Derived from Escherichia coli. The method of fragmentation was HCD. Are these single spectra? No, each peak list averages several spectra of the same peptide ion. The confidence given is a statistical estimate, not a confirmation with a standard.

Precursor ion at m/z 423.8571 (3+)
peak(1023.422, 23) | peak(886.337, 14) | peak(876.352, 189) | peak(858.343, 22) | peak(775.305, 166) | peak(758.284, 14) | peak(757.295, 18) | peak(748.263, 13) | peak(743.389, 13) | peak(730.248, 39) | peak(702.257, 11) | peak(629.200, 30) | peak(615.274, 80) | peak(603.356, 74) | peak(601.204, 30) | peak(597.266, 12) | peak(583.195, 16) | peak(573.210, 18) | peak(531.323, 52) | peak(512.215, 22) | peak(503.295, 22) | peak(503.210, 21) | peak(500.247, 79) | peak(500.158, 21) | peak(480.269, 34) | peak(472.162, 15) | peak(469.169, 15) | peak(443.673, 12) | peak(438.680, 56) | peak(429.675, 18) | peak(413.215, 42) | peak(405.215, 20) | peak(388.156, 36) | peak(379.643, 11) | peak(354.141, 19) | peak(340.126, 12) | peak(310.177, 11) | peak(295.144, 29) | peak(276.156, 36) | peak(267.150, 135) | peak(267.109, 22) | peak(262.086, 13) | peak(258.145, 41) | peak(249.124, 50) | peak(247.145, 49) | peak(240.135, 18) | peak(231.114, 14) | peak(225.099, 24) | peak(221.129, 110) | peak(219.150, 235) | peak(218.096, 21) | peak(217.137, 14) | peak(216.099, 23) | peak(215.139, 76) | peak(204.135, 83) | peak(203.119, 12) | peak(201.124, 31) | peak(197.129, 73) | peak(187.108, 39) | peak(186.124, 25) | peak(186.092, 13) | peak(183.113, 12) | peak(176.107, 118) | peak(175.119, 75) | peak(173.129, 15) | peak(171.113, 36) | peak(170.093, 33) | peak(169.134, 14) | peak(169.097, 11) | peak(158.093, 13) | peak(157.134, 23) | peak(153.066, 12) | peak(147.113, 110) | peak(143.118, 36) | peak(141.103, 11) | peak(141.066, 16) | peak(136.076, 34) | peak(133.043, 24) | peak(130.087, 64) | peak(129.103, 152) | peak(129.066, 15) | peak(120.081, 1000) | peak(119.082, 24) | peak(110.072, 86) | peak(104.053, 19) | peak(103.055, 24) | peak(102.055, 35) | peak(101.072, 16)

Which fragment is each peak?
147.113 [y1] | 276.156 [y2] | 413.215 [y3] | 500.247 [y4] | 615.274 [y5] | 775.305 [y6] | 388.156 [y6++] | 876.352 [y7] | 438.680 [y7++] | 1023.422 [y8] | 512.215 [y8++] | 247.145 [b2] | 129.103 [y1-H2O] | 130.087 [y1-NH3] | 258.145 [y2-H2O] | 597.266 [y5-H2O] | 757.295 [y6-H2O] | 758.284 [y6-NH3] | 379.643 [y6-NH3++] | 858.343 [y7-H2O] | 429.675 [y7-H2O++] | 503.210 [y8-H2O++] | 219.150 [a2] | 221.129 [int FT-CO] | 225.099 [int SH] | 231.114 [int FT-H2O] | 249.124 [int FT] | 262.086 [int TC[Carbamidomethyl]] | 267.109 [int HE] | 267.150 [int FF-CO] | 295.144 [int FF] | 340.126 [int DSH] | 354.141 [int SHE] | 469.169 [int DSHE] | 500.158 [int C[Carbamidomethyl]DSH] | 102.055 [imm. E] | 110.072 [imm. H] | 120.081 [imm. F] | 133.043 [imm. C(cam)]

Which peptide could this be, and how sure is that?
VFFTC[Carbamidomethyl]DSHEK
Confidence in the match: confident, 99%

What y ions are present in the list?
y1, y2, y3, y4, y5, y6, y7 and y8.

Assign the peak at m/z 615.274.
Ion: y5. m/z: 615.274. Corresponds to the last 5 residues (DSHEK), charge 1+.

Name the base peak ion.
That's imm. F at m/z 120.081, in other words the immonium ion of phenylalanine.